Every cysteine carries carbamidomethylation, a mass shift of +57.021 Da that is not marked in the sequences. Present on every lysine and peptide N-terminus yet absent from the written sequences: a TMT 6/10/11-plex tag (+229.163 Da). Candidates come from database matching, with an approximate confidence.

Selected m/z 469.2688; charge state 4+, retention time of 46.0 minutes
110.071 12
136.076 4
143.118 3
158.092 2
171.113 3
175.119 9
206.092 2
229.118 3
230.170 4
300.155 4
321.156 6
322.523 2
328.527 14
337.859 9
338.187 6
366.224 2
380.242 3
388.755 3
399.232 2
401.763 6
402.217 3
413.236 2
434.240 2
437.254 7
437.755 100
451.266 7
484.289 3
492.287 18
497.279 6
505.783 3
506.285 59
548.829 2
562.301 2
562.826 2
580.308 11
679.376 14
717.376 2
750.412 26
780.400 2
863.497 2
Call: GDKDHIAVELYR (99%)
Modified residues: only the fixed ones | Theoretical neutral mass: 1873.0463 Da | Mass error: -0.1 ppm | Explained intensity: 81% | Cleavages seen: 9 of 11 | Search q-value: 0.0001 | Order not shown by the fragments: G1-D2, L10-Y11
Peak assignments: y1 at 175.12, y3 at 451.27, y4 at 580.31, y5 at 679.38, y6 at 750.41, y7 at 863.50, b2 at 402.22, b3 2+ at 380.24, b4 2+ at 437.76, b5 2+ at 506.29, b5 3+ at 337.86, b6 2+ at 562.83, b7 3+ at 399.23, y1-NH3 at 158.09, y2-NH3 at 321.16, y3-NH3 at 434.24, y4-H2O at 562.30, b5-H2O 2+ at 497.28, internal AV-CO at 143.12, internal AV at 171.11, internal VE at 229.12, internal AVE at 300.16, internal IAVE at 413.24, imm(H) at 110.07, imm(Y) at 136.08, whole tag at 230.17

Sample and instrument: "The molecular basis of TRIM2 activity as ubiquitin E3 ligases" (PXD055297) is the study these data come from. The study's record names Homo sapiens and Mus musculus. Sample details: method: TMT isobaric labelling, high pH reversed-phase fractionation, nanoLC-MS/MS DDA; fraction: fraction 11. Peptides were generated by digestion with trypsin. Peptide fragmentation: HCD.